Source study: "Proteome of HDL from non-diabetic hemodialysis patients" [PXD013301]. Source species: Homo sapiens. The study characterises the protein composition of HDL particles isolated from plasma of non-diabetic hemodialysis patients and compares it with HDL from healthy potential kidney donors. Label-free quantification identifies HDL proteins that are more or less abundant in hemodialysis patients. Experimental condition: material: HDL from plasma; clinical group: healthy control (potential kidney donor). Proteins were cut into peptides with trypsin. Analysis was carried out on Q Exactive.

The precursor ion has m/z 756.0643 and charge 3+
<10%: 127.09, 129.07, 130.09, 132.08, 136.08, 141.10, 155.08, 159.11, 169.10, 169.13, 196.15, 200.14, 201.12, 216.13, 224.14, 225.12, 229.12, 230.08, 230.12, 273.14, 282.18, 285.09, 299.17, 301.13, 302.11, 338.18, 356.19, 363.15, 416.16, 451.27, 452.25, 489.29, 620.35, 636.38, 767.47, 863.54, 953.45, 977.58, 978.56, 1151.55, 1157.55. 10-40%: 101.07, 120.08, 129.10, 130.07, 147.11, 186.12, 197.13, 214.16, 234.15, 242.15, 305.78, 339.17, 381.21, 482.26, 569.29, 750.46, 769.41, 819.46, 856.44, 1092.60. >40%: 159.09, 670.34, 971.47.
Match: QLNLK(cam)LLDNWDSVTSTFSK [75%]
Peaks accounted for:
mz,ion
101.07,a1
120.08,F immonium
129.10,y1-H2O
130.09,y1-NH3
147.11,y1
159.09,W immonium
201.12,int VT
214.16,a2
216.13,y2-H2O
224.14,b2-H2O
225.12,b2-NH3
229.12,int LD
230.08,int DN
234.15,y2
242.15,b2
273.14,int NW-CO
301.13,int NW
338.18,b3-H2O
339.17,b3-NH3
356.19,b3
381.21,y3
416.16,int DNW
451.27,b4-H2O
452.25,b4-NH3
482.26,y4
489.29,b8-H2O 2+
569.29,y5
636.38,b5-H2O
670.34,y6
750.46,b6-NH3
767.47,b6
769.41,y7
856.44,y8
863.54,b7-NH3
953.45,y9-H2O
971.47,y9
977.58,b8-H2O
978.56,b8-NH3
1092.60,b9-NH3
1157.55,y10